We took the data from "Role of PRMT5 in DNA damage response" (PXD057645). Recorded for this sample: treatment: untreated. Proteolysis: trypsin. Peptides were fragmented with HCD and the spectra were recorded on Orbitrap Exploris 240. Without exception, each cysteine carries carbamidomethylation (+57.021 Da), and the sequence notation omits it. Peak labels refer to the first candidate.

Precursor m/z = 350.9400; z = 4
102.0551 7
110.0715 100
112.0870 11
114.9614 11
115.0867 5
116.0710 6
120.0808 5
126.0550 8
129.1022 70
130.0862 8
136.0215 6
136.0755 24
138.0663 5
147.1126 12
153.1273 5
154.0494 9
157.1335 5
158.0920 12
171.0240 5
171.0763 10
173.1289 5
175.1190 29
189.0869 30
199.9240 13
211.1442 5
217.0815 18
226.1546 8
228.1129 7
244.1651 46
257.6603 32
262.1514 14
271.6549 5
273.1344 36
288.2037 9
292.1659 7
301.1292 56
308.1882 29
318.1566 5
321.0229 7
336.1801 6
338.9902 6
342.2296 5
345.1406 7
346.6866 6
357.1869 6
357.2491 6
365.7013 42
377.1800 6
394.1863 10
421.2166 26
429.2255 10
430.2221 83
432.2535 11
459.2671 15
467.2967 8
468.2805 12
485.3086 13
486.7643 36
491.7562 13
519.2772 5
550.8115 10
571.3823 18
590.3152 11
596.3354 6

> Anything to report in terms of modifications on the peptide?
No modifications to list.

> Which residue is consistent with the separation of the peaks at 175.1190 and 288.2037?
gap=113.0847; residue=leucine or isoleucine (L/I); residue mass=113.0841

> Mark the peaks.
175.12 y1 +R, 288.20 y2 +L, 459.27 y4 +GN, 308.19 y5^2+ +R, 365.70 y6^2+ +D, 430.22 y7^2+ +E, 486.76 y8^2+ +I, 550.81 y9^2+ +K, 301.13 b2 +HY, 429.23 b3 +K, 271.65 b4^2+ +I, 336.18 b5^2+ +E, 158.09 y1-NH3, 357.19 y6-NH3^2+, 421.22 y7-H2O^2+, 273.13 a2, 346.69 p-NH3^4+, 292.17 int(YK), 102.06 imm. E, 110.07 imm. H, 112.09 imm. R-NH3, 136.08 imm. Y

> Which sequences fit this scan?
HYKIEDRGNLR
P(correct): 0.99